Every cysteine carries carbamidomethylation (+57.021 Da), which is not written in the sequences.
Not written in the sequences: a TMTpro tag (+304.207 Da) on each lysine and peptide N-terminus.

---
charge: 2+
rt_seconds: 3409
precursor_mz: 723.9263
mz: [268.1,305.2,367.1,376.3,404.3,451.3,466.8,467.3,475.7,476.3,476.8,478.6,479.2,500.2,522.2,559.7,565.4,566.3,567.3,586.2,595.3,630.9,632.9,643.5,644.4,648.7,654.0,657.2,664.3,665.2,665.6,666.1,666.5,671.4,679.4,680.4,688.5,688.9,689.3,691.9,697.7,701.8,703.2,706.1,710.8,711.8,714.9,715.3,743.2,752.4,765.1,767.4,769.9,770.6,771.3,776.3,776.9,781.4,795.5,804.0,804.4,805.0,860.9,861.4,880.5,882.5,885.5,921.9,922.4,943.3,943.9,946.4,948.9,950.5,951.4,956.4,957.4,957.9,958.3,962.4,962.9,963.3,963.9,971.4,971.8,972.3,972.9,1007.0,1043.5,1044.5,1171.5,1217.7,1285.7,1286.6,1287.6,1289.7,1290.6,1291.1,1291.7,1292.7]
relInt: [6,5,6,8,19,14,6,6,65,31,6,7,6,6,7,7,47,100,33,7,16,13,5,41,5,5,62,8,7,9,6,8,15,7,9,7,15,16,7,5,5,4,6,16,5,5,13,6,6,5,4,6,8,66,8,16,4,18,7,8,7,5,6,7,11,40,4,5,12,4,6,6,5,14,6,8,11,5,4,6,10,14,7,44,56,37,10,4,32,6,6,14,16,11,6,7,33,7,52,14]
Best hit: VYVTDGGK - fairly high
Mods: only the fixed ones
Calculated mass: 1445.8375 Da
Intensity explained: 16%
Cleavages seen: 6 of 7
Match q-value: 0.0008
From protein: Ig-like domain repeat protein (KY5_5117, A0A291QFC0)
Residues: 82-89
Organism: Streptomyces formicae
Order not fixed by the main ion series: none
Interpreted peaks: y1 = 451.3; y3 = 565.4; y5 = 781.4; y6 = 880.5; y7 = 1043.5; y7^2+ = 522.2; b1 = 404.3; b3 = 666.5; b4 = 767.4; b5 = 882.5; a1 = 376.3; p-H2O^2+ = 714.9; y7 isotope = 1044.5

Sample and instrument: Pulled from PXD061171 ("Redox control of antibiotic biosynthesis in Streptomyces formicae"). Source species: Streptomyces formicae. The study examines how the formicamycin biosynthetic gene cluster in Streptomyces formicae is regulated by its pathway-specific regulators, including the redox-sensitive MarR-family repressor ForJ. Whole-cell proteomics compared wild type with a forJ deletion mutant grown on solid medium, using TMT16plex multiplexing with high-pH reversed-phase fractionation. Experimental condition: material: whole-cell biomass; medium: SFM agar; time: 5 days growth. Digestion of the proteins employed trypsin. These are CID spectra acquired on Orbitrap Eclipse. Fragment m/z values are accurate only to about 0.5.